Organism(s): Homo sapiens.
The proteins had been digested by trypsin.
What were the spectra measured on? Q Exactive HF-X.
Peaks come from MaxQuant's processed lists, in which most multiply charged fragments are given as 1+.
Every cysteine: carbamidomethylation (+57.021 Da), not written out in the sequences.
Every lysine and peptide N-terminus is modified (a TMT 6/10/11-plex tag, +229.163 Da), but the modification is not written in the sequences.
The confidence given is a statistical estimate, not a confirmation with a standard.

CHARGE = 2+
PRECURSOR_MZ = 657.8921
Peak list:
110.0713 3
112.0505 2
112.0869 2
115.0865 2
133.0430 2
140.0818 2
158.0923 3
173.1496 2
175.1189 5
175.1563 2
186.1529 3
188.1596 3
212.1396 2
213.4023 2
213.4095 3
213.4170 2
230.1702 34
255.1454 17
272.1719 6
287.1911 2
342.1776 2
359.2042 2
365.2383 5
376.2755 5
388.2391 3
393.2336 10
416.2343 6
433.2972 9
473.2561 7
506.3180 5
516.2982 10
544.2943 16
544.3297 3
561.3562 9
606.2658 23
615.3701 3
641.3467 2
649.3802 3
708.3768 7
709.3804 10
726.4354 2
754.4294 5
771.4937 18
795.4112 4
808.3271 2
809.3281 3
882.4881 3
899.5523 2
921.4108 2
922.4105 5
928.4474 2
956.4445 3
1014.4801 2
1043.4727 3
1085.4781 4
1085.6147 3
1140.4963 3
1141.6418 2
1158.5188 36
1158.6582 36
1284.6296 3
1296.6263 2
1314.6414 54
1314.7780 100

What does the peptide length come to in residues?
A total of 9 residues.

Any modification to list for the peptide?
No.

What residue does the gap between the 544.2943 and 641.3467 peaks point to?
The match is proline (P): gap 97.0524, residue mass 97.0528.

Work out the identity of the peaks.
376.2755: y1; 433.2972: y2; 561.3562: y3; 771.4937: y5; 899.5523: y7; 287.1911: b1; 416.2343: b2; 473.2561: b3; 544.2943: b4; 641.3467: b5; 754.4294: b6; 882.4881: b7; 544.3297: y3-NH3; 388.2391: a2; 516.2982: a4; 726.4354: a6; 649.3802: prec-NH3++; 1314.7780: prec; 230.1702: intact tag

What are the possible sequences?
- GEGAPIQGK (near certain, 99%)

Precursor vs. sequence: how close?
Theory gives m/z 657.8927; the error is then -0.9 ppm.

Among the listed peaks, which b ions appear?
b1, b2, b3, b4, b5, b6 and b7.

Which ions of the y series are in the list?
y1, y2, y3, y5 and y7.

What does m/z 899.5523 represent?
m/z 899.5523 is identified as y7, representing the last 7 residues (GAPIQGK), charge 1+.